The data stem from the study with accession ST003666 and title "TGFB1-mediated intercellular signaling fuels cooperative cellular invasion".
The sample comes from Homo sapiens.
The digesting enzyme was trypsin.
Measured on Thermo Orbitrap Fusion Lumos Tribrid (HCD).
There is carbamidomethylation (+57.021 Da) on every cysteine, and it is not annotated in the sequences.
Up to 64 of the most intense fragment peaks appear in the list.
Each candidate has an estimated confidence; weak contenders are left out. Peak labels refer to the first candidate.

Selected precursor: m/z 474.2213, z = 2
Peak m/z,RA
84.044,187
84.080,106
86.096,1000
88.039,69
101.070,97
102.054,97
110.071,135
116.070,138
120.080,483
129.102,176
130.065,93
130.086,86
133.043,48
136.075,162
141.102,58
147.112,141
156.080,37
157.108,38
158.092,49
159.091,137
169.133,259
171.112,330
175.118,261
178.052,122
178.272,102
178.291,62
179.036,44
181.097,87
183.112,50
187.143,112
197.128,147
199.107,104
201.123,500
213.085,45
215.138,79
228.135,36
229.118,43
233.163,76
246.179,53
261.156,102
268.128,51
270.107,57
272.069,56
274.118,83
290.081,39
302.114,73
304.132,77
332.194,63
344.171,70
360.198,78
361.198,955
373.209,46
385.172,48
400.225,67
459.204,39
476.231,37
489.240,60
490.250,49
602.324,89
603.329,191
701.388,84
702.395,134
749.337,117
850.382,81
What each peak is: 175.118 y(1) | 361.198 y(2) | 476.231 y(3) | 749.337 y(5) | 850.382 y(6) | 199.107 b(2) | 157.108 y(1)-H2O | 158.092 y(1)-NH3 | 344.171 y(2)-NH3 | 459.204 y(3)-NH3 | 181.097 b(2)-H2O | 268.128 b(3)-H2O | 171.112 a(2) | 88.039 imm D | 159.091 imm W
Suggested sequence: PTSWDWR
How sure: very strong, 98%
Competing matches: none
Modifications: none; Calculated mass: 946.4297 Da; Mass error: -1.8 ppm; Matched intensity: 28%; Bond coverage: 5 of 6; Protein: Dipeptidyl peptidase 1 (CTSC, P53634); Protein positions: 232-238; Protein's organism: Homo sapiens; Order taken from the database: S3-W4